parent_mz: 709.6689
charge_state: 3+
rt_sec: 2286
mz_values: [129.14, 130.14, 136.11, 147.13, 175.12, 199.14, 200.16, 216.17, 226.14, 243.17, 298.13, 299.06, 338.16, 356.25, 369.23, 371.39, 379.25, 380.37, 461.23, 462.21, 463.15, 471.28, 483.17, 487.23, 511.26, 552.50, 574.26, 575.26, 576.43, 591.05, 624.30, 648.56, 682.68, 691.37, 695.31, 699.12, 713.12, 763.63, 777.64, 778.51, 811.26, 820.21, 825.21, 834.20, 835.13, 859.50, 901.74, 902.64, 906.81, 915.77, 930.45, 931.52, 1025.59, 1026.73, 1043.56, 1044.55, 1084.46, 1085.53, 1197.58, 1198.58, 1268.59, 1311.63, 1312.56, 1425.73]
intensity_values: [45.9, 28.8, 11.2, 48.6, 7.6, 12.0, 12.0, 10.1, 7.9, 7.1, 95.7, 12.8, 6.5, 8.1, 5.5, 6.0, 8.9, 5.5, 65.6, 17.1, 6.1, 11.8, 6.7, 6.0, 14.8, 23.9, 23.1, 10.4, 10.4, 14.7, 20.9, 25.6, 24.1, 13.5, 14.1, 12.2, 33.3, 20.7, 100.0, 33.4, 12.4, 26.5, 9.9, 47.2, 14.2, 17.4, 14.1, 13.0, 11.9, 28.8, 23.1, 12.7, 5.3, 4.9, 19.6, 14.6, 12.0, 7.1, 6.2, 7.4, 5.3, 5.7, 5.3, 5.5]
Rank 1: KNLDSTTVAIHDEEIYC[Trioxidation]K (highly likely)
Mods: trioxidation on C17 | Precursor mass error: +0.5 ppm | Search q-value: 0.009 | Protein match: Cysteine and glycine-rich protein 2 (CSRP2, Q16527) | Residues: 42-59 | Protein's organism: Homo sapiens | Measured neutral mass: 2125.985 Da
Assigned peaks:
m/z 129.14: y1-H2O
m/z 136.11: Imm-Y
m/z 147.13: y1
m/z 226.14: b2-NH3
m/z 243.17: b2
m/z 298.13: y2
m/z 338.16: b3-H2O
m/z 356.25: b3
m/z 461.23: y3
m/z 462.21: y3 isotope
m/z 471.28: b4
m/z 574.26: y4
m/z 575.26: y4 isotope
m/z 591.05: b11 2+
m/z 648.56: b12 2+
m/z 713.12: b13 2+
m/z 777.64: b14 2+
m/z 834.20: b15 2+
m/z 859.50: b8
m/z 915.77: b16 2+
m/z 930.45: b9
m/z 931.52: b9 isotope
m/z 1025.59: b10-H2O
m/z 1043.56: b10
m/z 1044.55: b10 isotope
m/z 1084.46: y8
m/z 1085.53: y8 isotope
m/z 1197.58: y9
m/z 1268.59: y10

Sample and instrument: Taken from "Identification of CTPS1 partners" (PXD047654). Species sampled: Homo sapiens. Experimental condition: strain: HEK293T; material: cells; extract: GFP-Trap immunoprecipitate, on-bead tryptic digest. Enzyme used for proteolysis: trypsin. Spectra were recorded on Orbitrap Fusion using HCD fragmentation. Expect fragment mass errors of up to 0.5 m/z.